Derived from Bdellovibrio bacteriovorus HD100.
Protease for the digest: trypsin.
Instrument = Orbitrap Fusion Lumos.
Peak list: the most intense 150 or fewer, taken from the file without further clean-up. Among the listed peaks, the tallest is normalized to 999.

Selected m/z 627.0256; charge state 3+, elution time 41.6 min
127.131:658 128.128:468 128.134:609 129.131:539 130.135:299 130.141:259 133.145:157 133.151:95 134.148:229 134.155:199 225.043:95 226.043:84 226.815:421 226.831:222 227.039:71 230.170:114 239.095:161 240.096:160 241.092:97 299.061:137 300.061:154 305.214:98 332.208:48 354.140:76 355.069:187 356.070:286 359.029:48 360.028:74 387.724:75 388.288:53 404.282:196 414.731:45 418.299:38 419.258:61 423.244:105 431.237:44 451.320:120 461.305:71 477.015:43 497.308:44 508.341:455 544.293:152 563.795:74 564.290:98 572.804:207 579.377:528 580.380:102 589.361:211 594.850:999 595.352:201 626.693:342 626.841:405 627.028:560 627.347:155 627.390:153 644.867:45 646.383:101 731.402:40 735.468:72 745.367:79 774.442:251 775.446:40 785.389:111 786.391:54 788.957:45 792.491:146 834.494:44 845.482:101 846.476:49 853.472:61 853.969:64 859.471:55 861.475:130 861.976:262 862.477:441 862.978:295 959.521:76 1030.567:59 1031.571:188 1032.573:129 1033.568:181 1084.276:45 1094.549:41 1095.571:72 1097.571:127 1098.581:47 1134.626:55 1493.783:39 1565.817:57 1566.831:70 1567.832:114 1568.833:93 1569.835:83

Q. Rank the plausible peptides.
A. (tmtpro)-VGQGQANQGGVAGK(tmtpro) (0.99)

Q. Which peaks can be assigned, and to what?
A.
  127.131 reporter ion
  128.128 reporter ion
  128.134 reporter ion
  129.131 reporter ion
  130.135 reporter ion
  130.141 reporter ion
  133.145 reporter ion
  133.151 reporter ion
  134.148 reporter ion
  134.155 reporter ion
  305.214 intact tag
  404.282 b1
  451.320 y1
  461.305 b2
  508.341 y2
  579.377 y3
  580.380 y3 isotope
  589.361 b3
  627.028 precursor+++
  646.383 b4
  735.468 y5
  774.442 b5
  775.446 b5 isotope
  792.491 y6
  845.482 b6
  959.521 b7